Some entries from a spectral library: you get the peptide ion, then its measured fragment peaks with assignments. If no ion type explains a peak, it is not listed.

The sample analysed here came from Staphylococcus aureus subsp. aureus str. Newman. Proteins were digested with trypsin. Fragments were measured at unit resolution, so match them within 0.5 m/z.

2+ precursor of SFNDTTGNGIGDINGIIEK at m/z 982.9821
389.40 | 100 y3;
559.54 | 89 y5;
666.40 | 61 b6;
673.59 | 187 y6;
705.50 | 60 b7-H2O;
786.56 | 230 y7;
837.44 | 112 b8;
866.03 | 94 y17(2+);
877.37 | 83 b9-NH3;
894.63 | 91 b9;
901.49 | 180 y8;
958.64 | 999 y9;
1064.53 | 52 b11;
1071.76 | 126 y10;
1128.77 | 375 y11;
1179.66 | 104 b12;
1242.92 | 122 y12;
1282.81 | 72 y13-NH3;
1299.79 | 426 y13;
1401.01 | 192 y14;
1406.87 | 51 b14;
1502.06 | 74 y15;
1558.89 | 93 b16-H2O;
1576.83 | 77 b16;
1617.01 | 44 y16;
1672.04 | 43 b17-H2O;
1689.98 | 110 b17;
1818.96 | 43 b18
Confidence in the match: 0.99

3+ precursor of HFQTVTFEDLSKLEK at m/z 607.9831
257.21 | 66 a2;
276.27 | 54 y2;
285.17 | 186 b2;
359.31 | 135 y6(2+);
389.36 | 169 y3;
422.33 | 103 b7-H2O(2+);
481.46 | 161 y8(2+);
517.45 | 109 y4;
555.01 | 571 y9(2+);
586.55 | 309 y5-H2O;
595.35 | 221 b5-H2O;
596.29 | 428 b5-NH3 or y10-H2O(2+);
696.45 | 402 b6-H2O or y12-H2O(2+);
705.71 | 169 y12(2+);
714.48 | 288 b6;
717.58 | 152 y6;
769.77 | 684 y13(2+);
832.63 | 557 y7;
833.66 | 332 y7 isotope;
838.74 | 656 b14(2+);
843.28 | 999 y14(2+);
961.63 | 244 y8;
990.63 | 88 b8;
991.61 | 46 b8 isotope;
1105.55 | 182 b9;
1106.61 | 121 b9 isotope;
1108.73 | 136 y9;
1109.81 | 92 y9 isotope;
1209.79 | 148 y10;
1210.79 | 64 y10 isotope;
1218.75 | 55 b10
Confidence in the match: 0.99

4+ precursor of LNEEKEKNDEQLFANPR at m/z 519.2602
228.19 | 24 b2;
229.13 | 27 y4(2+);
302.67 | 142 y5(2+);
359.39 | 49 y6(2+);
386.21 | 155 y3;
453.36 | 338 b11(3+);
457.32 | 512 y4;
491.00 | 485 b12(3+);
604.39 | 527 y5;
605.38 | 93 y5 isotope;
615.41 | 160 b10(2+);
679.41 | 999 b11(2+);
717.57 | 99 y6;
736.03 | 908 b12(2+);
809.57 | 114 b13(2+)
Confidence in the match: 0.99

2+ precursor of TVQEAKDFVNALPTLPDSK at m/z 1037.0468
446.17 | 318 y4;
458.28 | 18 b4;
511.34 | 26 b5-H2O;
559.36 | 39 y5;
629.46 | 26 a6;
660.50 | 27 y6;
739.43 | 127 y7-H2O;
754.36 | 40 b7-H2O;
757.49 | 999 y7;
758.44 | 88 y7 isotope;
772.64 | 131 b7;
808.74 | 43 y15(2+);
870.52 | 248 y8;
871.68 | 32 y8 isotope;
873.09 | 39 y16(2+);
919.61 | 86 b8;
937.12 | 49 y17(2+);
941.66 | 88 y9;
942.69 | 53 y9 isotope;
1018.73 | 226 b9;
1019.61 | 93 b9 isotope;
1055.63 | 212 y10;
1154.78 | 152 y11;
1185.56 | 52 b11-H2O;
1203.73 | 61 b11;
1299.65 | 185 b12-NH3;
1301.85 | 116 y12;
1316.73 | 470 b12;
1317.73 | 96 b12 isotope;
1395.86 | 32 b13-H2O;
1416.88 | 254 y13;
1417.93 | 37 y13 isotope;
1544.89 | 117 y14;
1610.01 | 57 b15-H2O;
1616.08 | 67 y15;
1628.00 | 384 b15;
1628.91 | 36 b15 isotope;
1840.16 | 90 b17
Confidence in the match: 0.99